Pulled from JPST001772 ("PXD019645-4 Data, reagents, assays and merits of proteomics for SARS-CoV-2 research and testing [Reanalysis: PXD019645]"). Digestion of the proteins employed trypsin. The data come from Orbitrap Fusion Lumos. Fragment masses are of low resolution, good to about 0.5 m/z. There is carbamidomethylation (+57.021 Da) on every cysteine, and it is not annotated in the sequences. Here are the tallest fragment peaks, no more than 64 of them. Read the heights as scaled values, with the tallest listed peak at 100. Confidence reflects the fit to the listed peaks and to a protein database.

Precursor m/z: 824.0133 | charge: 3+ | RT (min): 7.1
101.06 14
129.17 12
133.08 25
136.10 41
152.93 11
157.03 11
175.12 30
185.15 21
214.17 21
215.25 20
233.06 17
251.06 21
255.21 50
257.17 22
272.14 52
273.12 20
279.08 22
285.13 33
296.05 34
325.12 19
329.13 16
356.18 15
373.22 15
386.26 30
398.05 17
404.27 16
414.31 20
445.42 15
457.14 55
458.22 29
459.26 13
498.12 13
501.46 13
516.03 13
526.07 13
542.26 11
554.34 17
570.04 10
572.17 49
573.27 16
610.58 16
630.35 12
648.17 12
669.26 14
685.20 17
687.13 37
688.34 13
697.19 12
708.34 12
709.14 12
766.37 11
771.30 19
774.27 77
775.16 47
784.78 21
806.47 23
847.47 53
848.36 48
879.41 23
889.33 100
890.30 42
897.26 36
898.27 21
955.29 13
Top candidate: GSQVTHSSLEMTCYDSDDANPR (0.99)
Modifications: only the fixed ones | Formula: C98H152N30O41S2 | Precursor error: +0.3 ppm | Bond coverage: 10 of 21 | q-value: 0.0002
Fragment annotation: {"y8+": 889.33, "y7+": 774.27, "y4+": 457.14, "y2+": 272.14, "y5+": 572.17, "y7+ iso1": 775.16, "y8+ iso1": 890.30, "Y immonium": 136.10, "y6+": 687.13, "b9+": 897.26, "y1+": 175.12, "y3+": 386.26, "b9-H2O+": 879.41, "b9+ iso1": 898.27, "y5+ iso1": 573.27, "y6-H2O+ or a7+": 669.26, "b7+": 697.19, "b8-H2O+": 766.37, "y1-H2O+": 157.03}